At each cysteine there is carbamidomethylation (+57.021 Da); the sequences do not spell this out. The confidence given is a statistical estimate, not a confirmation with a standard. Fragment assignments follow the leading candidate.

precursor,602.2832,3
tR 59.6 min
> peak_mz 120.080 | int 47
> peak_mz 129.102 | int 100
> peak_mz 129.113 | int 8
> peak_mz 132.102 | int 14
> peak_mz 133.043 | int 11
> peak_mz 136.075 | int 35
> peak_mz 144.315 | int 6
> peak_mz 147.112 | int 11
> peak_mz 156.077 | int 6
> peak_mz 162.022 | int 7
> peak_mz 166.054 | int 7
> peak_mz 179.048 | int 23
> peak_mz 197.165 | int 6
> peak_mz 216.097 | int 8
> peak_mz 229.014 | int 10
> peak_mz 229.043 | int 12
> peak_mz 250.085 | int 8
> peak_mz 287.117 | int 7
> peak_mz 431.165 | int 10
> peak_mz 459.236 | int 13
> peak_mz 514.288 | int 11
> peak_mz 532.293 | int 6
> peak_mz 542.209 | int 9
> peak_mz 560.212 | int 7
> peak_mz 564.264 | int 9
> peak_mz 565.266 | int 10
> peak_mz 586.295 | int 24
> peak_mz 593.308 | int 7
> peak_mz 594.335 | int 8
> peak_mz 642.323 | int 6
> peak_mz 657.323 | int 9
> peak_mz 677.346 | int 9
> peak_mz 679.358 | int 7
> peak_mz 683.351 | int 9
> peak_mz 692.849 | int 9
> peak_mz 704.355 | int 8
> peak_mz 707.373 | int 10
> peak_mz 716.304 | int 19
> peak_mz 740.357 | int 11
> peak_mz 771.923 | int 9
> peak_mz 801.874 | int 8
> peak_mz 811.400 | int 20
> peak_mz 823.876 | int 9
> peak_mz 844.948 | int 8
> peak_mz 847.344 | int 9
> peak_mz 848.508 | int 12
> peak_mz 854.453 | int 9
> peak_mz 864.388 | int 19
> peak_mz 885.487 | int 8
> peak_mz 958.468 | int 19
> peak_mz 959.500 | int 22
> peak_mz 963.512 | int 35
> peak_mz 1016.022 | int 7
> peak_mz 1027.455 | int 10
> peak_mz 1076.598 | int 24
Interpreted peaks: 120.080 [imm F], 129.113 [imm R], 132.102 [y1], 133.043 [imm C(cam)], 136.075 [imm Y], 564.264 [b5], 677.346 [b6], 704.355 [y6], 864.388 [y7], 1027.455 [y8]
Sequence: KGCAFLTYCERESAL - fairly high
Mods: only the fixed ones
Formula: C77H121N21O25S2
Calculated monoisotopic mass: 1803.8284 Da
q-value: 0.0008
From protein: CUGBP Elav-like family member 4 (CELF4, Q9BZC1)
Organism: Homo sapiens
Neutral mass: 1803.828 Da
Probable co-eluting peptide: KAPQEADAFMGVESGHM, 3+, precursor 602.27. Ions: 287.117 [y2], 560.212 [y5], 716.304 [y7], 740.357 [b7], 811.400 [b8], 847.344 [y8], 958.468 [b9]

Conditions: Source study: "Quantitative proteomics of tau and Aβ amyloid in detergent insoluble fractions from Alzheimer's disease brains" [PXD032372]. Taxonomy: Homo sapiens. Recorded for this sample: material: frontal cortex; clinical group: Alzheimer's disease. The proteins underwent Lys-N digestion. These are HCD spectra acquired on Orbitrap Eclipse.